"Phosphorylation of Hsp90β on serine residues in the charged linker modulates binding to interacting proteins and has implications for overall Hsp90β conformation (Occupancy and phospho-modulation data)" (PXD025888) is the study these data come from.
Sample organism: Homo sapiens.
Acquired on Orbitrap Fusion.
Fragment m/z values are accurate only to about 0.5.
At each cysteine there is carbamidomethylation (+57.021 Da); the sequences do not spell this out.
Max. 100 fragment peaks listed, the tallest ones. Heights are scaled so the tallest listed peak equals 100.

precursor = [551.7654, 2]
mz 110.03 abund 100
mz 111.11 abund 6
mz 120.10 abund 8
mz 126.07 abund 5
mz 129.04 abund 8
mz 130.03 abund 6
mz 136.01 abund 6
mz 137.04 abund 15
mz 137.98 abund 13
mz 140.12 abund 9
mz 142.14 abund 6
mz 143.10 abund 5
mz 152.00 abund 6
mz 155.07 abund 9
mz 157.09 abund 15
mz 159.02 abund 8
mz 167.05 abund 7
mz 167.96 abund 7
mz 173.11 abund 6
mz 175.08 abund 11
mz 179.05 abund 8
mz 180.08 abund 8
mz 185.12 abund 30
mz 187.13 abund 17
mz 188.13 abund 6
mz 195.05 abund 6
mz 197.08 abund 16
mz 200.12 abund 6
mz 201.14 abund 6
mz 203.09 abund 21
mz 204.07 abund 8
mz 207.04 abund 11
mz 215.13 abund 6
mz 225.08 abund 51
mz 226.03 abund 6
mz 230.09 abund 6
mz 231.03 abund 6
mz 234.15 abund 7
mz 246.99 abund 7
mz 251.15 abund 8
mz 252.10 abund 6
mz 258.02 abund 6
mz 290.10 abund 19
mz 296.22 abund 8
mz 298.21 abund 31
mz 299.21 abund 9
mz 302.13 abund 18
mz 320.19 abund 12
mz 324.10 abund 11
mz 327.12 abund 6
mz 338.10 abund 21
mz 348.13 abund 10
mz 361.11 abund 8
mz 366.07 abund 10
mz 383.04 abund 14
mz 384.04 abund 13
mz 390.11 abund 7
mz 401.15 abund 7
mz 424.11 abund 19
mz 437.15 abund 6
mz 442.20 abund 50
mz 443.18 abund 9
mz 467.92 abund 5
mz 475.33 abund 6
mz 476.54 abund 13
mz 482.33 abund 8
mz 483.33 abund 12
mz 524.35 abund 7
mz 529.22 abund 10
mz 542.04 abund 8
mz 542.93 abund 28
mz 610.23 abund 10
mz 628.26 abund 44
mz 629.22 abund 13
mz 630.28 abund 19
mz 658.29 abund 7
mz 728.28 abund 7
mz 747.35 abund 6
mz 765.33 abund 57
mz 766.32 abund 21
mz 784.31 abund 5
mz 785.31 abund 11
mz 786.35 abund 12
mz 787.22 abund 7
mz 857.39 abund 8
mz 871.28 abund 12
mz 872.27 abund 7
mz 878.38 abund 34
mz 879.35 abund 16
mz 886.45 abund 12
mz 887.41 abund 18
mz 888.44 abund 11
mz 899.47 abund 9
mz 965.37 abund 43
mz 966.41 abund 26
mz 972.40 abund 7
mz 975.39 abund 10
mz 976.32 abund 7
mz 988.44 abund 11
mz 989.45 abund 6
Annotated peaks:
159.02,imm W
167.05,y1-H2O
185.12,y1
197.08,a2
207.04,b2-H2O
225.08,b2
320.19,b3-H2O
327.12,y2-H2O
338.10,b3
424.11,y3-H2O
442.20,y3
443.18,y3 iso1
475.33,b4
483.33,y7^2
542.93,precursor-H2O^2
628.26,y4
629.22,y4 iso1
747.35,y5-H2O
765.33,y5
766.32,y5 iso1
878.38,y6
879.35,y6 iso1
965.37,y7
966.41,y7 iso1
Top hit: HSIHWPCR(+10), 99%
Theoretical neutral mass: 1101.5166 Da
Precursor error: -0.3 ppm
Source protein: X-ray repair cross-complementing protein 5 (XRCC5, P13010)
Position in protein: 243-250